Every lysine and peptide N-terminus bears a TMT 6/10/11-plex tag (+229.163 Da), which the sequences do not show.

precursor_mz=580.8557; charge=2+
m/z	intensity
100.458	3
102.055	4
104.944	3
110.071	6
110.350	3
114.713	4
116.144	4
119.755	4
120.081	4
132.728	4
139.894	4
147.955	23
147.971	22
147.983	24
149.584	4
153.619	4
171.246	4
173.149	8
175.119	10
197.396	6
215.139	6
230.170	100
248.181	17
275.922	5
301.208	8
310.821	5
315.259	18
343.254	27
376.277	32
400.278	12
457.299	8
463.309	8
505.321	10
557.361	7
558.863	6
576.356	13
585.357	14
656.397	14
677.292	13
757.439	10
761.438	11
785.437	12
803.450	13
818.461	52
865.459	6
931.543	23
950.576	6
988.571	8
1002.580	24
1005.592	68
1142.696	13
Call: LGGQAEK (prob. 0.99)
Formula: C45[13C]8H91N11[15N]2O15
Share of listed intensity explained: 48%
Bonds covered: 6 of 6
Residues the ladder does not order: none
Labelled peaks:
100.458	3	?
102.055	4	immonium E
104.944	3	?
110.071	6	?
110.350	3	?
114.713	4	?
116.144	4	?
119.755	4	?
120.081	4	?
132.728	4	?
139.894	4	?
147.955	23	?
147.971	22	?
147.983	24	?
149.584	4	?
153.619	4	?
171.246	4	?
173.149	8	?
175.119	10	?
197.396	6	?
215.139	6	?
230.170	100	tag ion
248.181	17	?
275.922	5	?
301.208	8	?
310.821	5	?
315.259	18	a1
343.254	27	b1
376.277	32	y1
400.278	12	b2
457.299	8	b3
463.309	8	?
505.321	10	y2
557.361	7	a4
558.863	6	?
576.356	13	y3
585.357	14	b4
656.397	14	b5
677.292	13	?
757.439	10	a6
761.438	11	y5
785.437	12	b6
803.450	13	?
818.461	52	y6
865.459	6	?
931.543	23	?
950.576	6	?
988.571	8	?
1002.580	24	?
1005.592	68	?
1142.696	13	?

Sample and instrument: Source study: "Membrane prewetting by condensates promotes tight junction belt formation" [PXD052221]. Organism(s): Canis lupus familiaris. Sample conditions: strain: MDCK-II. Peptides were generated by digestion with trypsin. Recorded on Orbitrap Fusion Lumos.